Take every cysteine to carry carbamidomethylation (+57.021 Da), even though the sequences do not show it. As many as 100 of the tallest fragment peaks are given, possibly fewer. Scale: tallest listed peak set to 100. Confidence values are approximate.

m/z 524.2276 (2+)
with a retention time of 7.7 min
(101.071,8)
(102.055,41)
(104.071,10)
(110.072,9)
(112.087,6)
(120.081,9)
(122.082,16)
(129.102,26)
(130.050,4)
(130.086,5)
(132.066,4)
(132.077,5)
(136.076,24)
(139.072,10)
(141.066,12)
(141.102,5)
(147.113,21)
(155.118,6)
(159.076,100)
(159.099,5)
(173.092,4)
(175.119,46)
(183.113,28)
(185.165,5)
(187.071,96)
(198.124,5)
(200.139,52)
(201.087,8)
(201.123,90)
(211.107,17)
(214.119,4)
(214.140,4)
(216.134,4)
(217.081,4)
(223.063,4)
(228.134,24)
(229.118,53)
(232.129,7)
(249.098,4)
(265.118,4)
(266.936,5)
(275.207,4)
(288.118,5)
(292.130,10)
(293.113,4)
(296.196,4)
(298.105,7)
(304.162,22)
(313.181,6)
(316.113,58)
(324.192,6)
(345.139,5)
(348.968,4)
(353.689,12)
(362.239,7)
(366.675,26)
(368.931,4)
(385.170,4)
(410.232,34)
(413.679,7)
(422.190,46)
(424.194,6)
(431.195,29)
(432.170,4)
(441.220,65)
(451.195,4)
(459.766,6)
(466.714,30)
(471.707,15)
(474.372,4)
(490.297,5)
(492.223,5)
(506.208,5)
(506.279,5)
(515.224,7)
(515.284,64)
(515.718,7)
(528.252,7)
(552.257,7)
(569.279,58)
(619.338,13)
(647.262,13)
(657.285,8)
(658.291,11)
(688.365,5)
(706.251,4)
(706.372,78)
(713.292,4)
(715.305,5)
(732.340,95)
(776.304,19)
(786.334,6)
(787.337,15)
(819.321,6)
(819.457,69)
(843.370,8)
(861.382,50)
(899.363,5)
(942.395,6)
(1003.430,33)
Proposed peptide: DAEYQHER
Est. probability: 0.99
Other contenders: n/a
Error: -1.0 ppm; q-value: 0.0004; Observed mass: 1046.441 Da; Order not shown by the fragments: none
Annotated peaks: 175.119 = y1, 304.162 = y2, 441.220 = y3, 569.279 = y4, 732.340 = y5, 366.675 = y5²⁺, 861.382 = y6, 431.195 = y6²⁺, 466.714 = y7²⁺, 187.071 = b2, 316.113 = b3, 424.194 = y3-NH3, 552.257 = y4-NH3, 843.370 = y6-H2O, 422.190 = y6-H2O²⁺, 298.105 = b3-H2O, 159.076 = a2, 288.118 = a3, 515.224 = precursor-H2O²⁺, 515.718 = precursor-NH3²⁺, 173.092 = int(AE-CO), 201.087 = int(AE), 265.118 = int(EY-CO), 292.130 = int(YQ), 293.113 = int(EY), 101.071 = Q immonium, 102.055 = E immonium, 110.072 = H immonium, 112.087 = R-NH3 immonium, 136.076 = Y immonium
Likely interfering peptide: EVISEQSKK/2 at m/z 524.29, with 147.113 = y1, 229.118 = b2, 275.207 = y2, 362.239 = y3, 490.297 = y4, 619.338 = y5, 706.372 = y6, 819.457 = y7

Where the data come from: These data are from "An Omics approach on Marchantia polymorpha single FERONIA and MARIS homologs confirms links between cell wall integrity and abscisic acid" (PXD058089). Source organism: Marchantia polymorpha. The digesting enzyme was trypsin. How were the spectra acquired? On Q Exactive Plus, using HCD.